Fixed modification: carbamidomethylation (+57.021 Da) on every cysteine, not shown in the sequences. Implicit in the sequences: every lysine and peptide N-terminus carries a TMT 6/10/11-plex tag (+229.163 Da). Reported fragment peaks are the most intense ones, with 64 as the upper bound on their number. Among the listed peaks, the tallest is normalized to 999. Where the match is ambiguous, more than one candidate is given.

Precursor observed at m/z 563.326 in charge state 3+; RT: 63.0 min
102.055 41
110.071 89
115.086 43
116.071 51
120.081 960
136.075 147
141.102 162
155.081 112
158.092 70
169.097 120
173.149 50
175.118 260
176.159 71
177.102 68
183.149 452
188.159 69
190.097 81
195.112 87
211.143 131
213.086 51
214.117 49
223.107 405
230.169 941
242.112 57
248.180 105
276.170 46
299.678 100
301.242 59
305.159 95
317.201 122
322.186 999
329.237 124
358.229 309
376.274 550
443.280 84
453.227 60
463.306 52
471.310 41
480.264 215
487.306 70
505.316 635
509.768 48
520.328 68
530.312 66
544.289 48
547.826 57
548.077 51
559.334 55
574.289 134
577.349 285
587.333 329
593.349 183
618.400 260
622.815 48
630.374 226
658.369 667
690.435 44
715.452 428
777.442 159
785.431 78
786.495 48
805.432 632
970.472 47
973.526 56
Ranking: {"VNSGAFPAPIEK": "99%"}
Precursor neutral mass: 1686.956 Da
Order not shown by the fragments: none
Marked peaks: 120.081 F immonium | 230.169 intact tag | 658.369 b5 | 505.316 y2 | 805.432 b6 | 376.274 y1 | 183.149 int(PI-CO) | 715.452 y4 | 587.333 b4 | 358.229 y4²⁺ | 618.400 y3 | 630.374 a5 | 141.102 int(PA-CO) | 777.442 a6 | 211.143 int(PI) | 329.237 b1 | 169.097 int(PA) | 443.280 b2 | 487.306 y2-H2O | 530.312 b3 | 301.242 a1 | 973.526 b8 | 559.334 a4 | 786.495 y5 | 102.055 E immonium

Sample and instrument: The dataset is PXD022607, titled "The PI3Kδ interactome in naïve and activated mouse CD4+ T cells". Source species: Mus musculus. Conditions of this sample: material: CD4+ T cell blasts; extract: streptavidin affinity purification; mixed: p110δ-AviTag vs control pull-down, unstimulated vs TCR-stimulated. Digestion of the proteins employed trypsin. Data were collected with HCD fragmentation on Q Exactive Plus.